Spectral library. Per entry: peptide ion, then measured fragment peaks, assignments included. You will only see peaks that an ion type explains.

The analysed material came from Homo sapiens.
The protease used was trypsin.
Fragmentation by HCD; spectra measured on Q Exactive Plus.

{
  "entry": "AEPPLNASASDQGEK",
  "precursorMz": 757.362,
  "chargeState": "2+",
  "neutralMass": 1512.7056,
  "MZ": [102.06, 129.10, 130.09, 147.11, 173.09, 183.15, 201.09, 211.14, 258.14, 308.20, 325.19, 333.18, 422.24, 443.22, 444.21, 461.23, 493.28, 608.79, 648.32, 648.81, 657.32, 663.29, 734.33, 821.36, 892.40, 1006.44, 1119.52, 1216.58, 1313.64],
  "intensity": [0.03, 0.11, 0.05, 0.11, 0.04, 0.04, 0.05, 0.04, 0.04, 0.04, 0.03, 0.05, 0.03, 0.03, 0.05, 0.10, 0.03, 0.10, 0.03, 0.06, 1.00, 0.04, 0.04, 0.09, 0.06, 0.09, 0.05, 0.10, 0.03],
  "assignment": ["immonium E", "y1-H2O", "y1-NH3", "y1", "a2", "int. PL-CO", "b2", "int. PL", "y2-H2O", "int. PPL", "int. PLN", "y3", "int. PPLN", "y4-H2O", "y4-NH3", "y4", "int. PPLNA", "y12^2", "y13-H2O^2", "y13-NH3^2", "y13^2", "y6", "y7", "y8", "y9", "y10", "y11", "y12", "y13"]
}
Posterior probability: 99%

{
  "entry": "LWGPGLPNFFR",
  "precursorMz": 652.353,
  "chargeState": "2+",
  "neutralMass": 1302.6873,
  "MZ": [120.08, 155.08, 159.09, 175.12, 212.10, 268.16, 272.18, 300.17, 325.19, 359.17, 474.26, 663.32, 680.35, 793.44, 850.46, 947.51, 987.50, 1004.53],
  "intensity": [0.11, 0.17, 0.19, 0.15, 0.19, 0.09, 0.34, 0.15, 0.08, 0.07, 0.12, 0.08, 0.97, 0.07, 0.16, 0.31, 0.08, 1.00],
  "assignment": ["immonium F", "int. GP", "immonium W", "y1", "int. PN", "int. PGL", "a2", "b2", "int. LPN", "int. PNF", "y8^2", "y5-NH3", "y5", "y6", "y7", "y8", "y9-NH3", "y9"]
}
Posterior probability: 99%

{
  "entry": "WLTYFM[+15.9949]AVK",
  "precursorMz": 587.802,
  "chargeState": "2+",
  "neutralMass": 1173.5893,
  "MZ": [120.08, 129.10, 130.09, 136.08, 147.11, 159.09, 215.14, 246.18, 265.12, 272.18, 300.17, 317.22, 366.15, 400.26, 412.19, 547.32, 611.32, 774.39, 811.43, 875.43, 924.52, 988.52],
  "intensity": [0.50, 0.40, 0.23, 0.29, 0.37, 0.94, 0.09, 0.10, 0.10, 1.00, 0.20, 0.12, 0.09, 0.13, 0.09, 0.18, 0.22, 0.15, 0.64, 0.40, 0.19, 0.14],
  "assignment": ["immonium F", "y1-H2O", "y1-NH3", "immonium Y", "y1", "immonium W", "int. LT", "y2", "int. TY", "a2", "b2", "y3", "int. FM[+15.9949]A", "y4-CH4SO", "int. TYF", "y5-CH4SO", "y5", "y6", "y7-CH4SO", "y7", "y8-CH4SO", "y8"]
}
Posterior probability: 99%

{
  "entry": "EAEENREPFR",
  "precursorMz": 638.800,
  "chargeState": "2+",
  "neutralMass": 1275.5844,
  "MZ": [102.06, 158.09, 173.09, 175.12, 201.09, 409.72, 419.24, 474.24, 548.28, 574.28, 629.79, 729.31, 801.40, 830.36, 858.36, 930.44, 1059.48, 1074.49, 1102.48],
  "intensity": [0.38, 0.16, 0.25, 1.00, 0.19, 0.39, 0.64, 0.22, 0.17, 0.42, 0.87, 0.16, 0.14, 0.17, 0.27, 0.17, 0.14, 0.16, 0.21],
  "assignment": ["a1", "y1-NH3", "a2", "y1", "b2", "y6^2", "y3", "y7^2", "y4", "y9^2", "parent-H2O^2", "b6", "y6-NH3", "a7", "b7", "y7-NH3", "y8-NH3", "a9", "b9"]
}
Posterior probability: 99%

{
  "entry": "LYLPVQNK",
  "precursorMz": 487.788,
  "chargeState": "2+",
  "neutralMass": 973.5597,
  "MZ": [101.07, 129.10, 130.09, 136.08, 147.11, 169.13, 197.13, 243.11, 249.16, 261.16, 277.15, 293.17, 325.19, 371.20, 372.19, 389.21, 439.23, 568.31, 585.33, 698.42, 861.49],
  "intensity": [0.06, 0.29, 0.07, 0.63, 0.17, 0.08, 0.14, 0.05, 1.00, 0.11, 0.55, 0.11, 0.17, 0.13, 0.18, 0.16, 0.06, 0.06, 0.66, 0.27, 0.04],
  "assignment": ["immonium Q", "y1-H2O", "y1-NH3", "immonium Y", "y1", "int. PV-CO", "int. PV", "int. QN", "a2", "y2", "b2", "y5^2", "int. PVQ", "y3-H2O", "y3-NH3", "y3", "int. PVQN", "y5-NH3", "y5", "y6", "y7"]
}
Posterior probability: 99%

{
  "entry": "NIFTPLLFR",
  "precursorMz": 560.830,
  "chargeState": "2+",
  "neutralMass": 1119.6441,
  "MZ": [120.08, 175.12, 200.14, 211.14, 228.13, 435.27, 645.41, 746.46, 875.51, 893.52],
  "intensity": [0.27, 0.29, 1.00, 0.06, 0.18, 0.05, 0.34, 0.17, 0.07, 0.75],
  "assignment": ["immonium F", "y1", "a2", "int. PL", "b2", "y3", "y5", "y6", "y7-H2O", "y7"]
}
Posterior probability: 99%